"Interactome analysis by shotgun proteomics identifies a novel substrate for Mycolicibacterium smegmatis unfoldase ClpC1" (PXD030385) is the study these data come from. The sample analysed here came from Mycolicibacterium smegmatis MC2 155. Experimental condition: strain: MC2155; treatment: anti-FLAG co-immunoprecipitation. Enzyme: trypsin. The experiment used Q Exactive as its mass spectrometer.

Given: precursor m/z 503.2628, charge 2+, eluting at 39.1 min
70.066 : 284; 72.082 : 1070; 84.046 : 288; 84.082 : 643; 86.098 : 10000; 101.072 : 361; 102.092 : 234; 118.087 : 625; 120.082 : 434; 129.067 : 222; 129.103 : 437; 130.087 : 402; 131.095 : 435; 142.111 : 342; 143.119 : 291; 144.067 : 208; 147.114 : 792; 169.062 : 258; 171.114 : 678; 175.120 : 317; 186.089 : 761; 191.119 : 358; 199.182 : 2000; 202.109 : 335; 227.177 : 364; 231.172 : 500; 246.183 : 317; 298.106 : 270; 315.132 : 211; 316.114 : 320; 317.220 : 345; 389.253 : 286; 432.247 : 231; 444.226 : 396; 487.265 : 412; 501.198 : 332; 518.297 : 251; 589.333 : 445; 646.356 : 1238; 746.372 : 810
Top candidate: AFNSVGGTPR, 0.35; else other, 0.65
Labelled peaks:
72.082: V immonium
120.082: F immonium
487.265: y5
191.119: a2
175.120: y1
70.066: P immonium